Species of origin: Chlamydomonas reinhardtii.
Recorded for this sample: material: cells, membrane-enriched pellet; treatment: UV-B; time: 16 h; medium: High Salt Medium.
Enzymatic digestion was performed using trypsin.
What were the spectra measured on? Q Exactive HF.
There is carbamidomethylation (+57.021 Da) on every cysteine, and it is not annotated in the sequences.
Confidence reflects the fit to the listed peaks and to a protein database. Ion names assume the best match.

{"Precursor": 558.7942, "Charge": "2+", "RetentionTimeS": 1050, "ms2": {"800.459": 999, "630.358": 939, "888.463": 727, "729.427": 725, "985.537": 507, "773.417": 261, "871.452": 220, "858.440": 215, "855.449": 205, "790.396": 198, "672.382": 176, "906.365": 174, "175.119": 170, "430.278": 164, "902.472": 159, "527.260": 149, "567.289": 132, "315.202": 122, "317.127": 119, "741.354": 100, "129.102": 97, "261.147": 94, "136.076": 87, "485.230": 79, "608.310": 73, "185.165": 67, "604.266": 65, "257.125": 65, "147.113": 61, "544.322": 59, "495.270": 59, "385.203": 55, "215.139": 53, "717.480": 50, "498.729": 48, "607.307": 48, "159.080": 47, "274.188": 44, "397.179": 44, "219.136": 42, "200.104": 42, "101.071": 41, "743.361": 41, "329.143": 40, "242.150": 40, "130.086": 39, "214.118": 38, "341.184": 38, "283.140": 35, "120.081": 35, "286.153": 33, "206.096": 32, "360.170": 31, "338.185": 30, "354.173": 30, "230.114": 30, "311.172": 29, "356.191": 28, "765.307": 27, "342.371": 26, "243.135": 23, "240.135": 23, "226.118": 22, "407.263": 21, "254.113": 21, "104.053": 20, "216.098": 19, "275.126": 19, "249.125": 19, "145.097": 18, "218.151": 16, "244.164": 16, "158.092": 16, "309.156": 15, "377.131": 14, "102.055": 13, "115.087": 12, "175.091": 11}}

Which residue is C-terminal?
Arginine, i.e. R.

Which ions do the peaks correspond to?
175.12 -> y1+ +R | 430.28 -> y4+ +AAL | 630.36 -> y6+ +AE | 729.43 -> y7+ +V | 800.46 -> y8+ +A | 985.54 -> y10+ +GQ | 317.13 -> b3+ +MGQ | 158.09 -> y1-NH3+ | 200.10 -> internal-QA | 242.15 -> internal-AVA | 257.13 -> internal-GQA | 356.19 -> internal-GQAV | 101.07 -> imm. Q | 102.06 -> imm. E | 104.05 -> imm. M

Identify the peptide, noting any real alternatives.
MGQAVAEAALR (prob. 0.98)

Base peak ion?
The peak at m/z 800.459 is y8+: the last 8 residues (AVAEAALR), charge 1+.

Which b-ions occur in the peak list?
b3.

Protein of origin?
4-hydroxy-tetrahydrodipicolinate reductase (CHLRE_14g627850v5, A0A2K3CYH1), residues 44 to 54.

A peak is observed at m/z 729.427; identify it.
Peak at m/z 729.427, assigned y7+: the last 7 residues (VAEAALR), charge 1+.